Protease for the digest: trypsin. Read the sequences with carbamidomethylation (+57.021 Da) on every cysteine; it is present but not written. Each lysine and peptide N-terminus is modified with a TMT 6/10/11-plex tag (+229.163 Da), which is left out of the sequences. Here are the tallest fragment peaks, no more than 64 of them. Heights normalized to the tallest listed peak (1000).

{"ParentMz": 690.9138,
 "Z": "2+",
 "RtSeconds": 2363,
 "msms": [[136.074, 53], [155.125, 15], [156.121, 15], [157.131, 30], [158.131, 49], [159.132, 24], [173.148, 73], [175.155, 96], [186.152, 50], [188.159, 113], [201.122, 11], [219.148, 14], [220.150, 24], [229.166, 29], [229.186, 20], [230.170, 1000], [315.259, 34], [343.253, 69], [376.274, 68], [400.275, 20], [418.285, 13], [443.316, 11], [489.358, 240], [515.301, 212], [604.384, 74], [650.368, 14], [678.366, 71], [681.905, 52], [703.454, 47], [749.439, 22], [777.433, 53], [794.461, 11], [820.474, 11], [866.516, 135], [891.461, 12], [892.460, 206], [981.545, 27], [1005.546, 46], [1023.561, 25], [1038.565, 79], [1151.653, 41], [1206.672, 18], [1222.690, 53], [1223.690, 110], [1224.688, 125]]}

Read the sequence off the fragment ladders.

Given a precursor m/z of 690.9138 and a charge of 2+, the neutral mass equals 1379.813 Da.

Stepping through the y ions from the C-terminus, beginning from water plus a proton (19.018):
y1 376.274: +357.256 = K(+229.16)
y2 489.358: +113.084 = L/I
y3 604.384: +115.026 = D
y4 703.454: +99.070 = V
y5 866.516: +163.062 = Y
y6 981.545: +115.029 = D
y7 1038.565: +57.020 = G
Step from the last y ion to MH+: 342.26 = L/I with the terminal +229.16

b ladder, starting at 1.007 for a proton, read from the N-terminus:
b1 343.253: +342.246 = L/I with the terminal +229.16
b2 400.275: +57.022 = G
b3 515.301: +115.026 = D
b4 678.366: +163.065 = Y
b5 777.433: +99.067 = V
b6 892.460: +115.027 = D
b7 1005.546: +113.086 = L/I
Delta (MH+ - H2O - last b): 357.26 = K(+229.16)

This spectrum was matched to IGDYVDIK, which has a computed mass of 1379.807 Da. The masses do not tell L from I, so that choice is not read from the ladders.

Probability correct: 0.99
Peak labels: y1 376.27 | y2 489.36 | y3 604.38 | y4 703.45 | y5 866.52 | y6 981.55 | y7 1038.57 | b1 343.25 | b2 400.28 | b3 515.30 | b4 678.37 | b5 777.43 | b6 892.46 | b7 1005.55 | a1 315.26 | a4 650.37 | a5 749.44 | precursor-H2O++ 681.91 | Imm-Y 136.07 | intact tag 230.17